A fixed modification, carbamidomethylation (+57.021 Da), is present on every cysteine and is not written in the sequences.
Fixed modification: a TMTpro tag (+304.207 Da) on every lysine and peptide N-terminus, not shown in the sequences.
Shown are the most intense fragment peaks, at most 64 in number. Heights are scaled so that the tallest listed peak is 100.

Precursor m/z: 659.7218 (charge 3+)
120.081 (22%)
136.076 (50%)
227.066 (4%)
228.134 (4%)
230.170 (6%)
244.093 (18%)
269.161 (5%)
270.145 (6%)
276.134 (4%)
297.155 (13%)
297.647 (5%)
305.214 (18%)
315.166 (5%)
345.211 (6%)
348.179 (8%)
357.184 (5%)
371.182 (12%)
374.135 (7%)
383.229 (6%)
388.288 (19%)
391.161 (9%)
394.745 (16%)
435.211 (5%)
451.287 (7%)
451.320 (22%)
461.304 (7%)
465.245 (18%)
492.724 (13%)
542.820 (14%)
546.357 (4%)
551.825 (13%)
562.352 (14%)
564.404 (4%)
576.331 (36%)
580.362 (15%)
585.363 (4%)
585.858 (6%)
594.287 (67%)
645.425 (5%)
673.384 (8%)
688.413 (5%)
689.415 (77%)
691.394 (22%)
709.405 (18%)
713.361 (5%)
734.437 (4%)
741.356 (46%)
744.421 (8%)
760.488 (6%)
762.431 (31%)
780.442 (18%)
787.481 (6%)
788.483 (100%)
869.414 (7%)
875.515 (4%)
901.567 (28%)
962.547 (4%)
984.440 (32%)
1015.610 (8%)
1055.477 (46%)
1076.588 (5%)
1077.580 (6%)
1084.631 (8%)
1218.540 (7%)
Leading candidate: unassigned

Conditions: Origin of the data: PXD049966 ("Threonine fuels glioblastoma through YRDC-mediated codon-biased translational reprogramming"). The sample analysed here came from Homo sapiens. The sample: strain: GSC456; material: glioblastoma stem cells; health: glioblastoma; fraction: 04. Proteins were proteolysed with trypsin. Mass spectrometer: Orbitrap Fusion Lumos. Fragmentation method: HCD.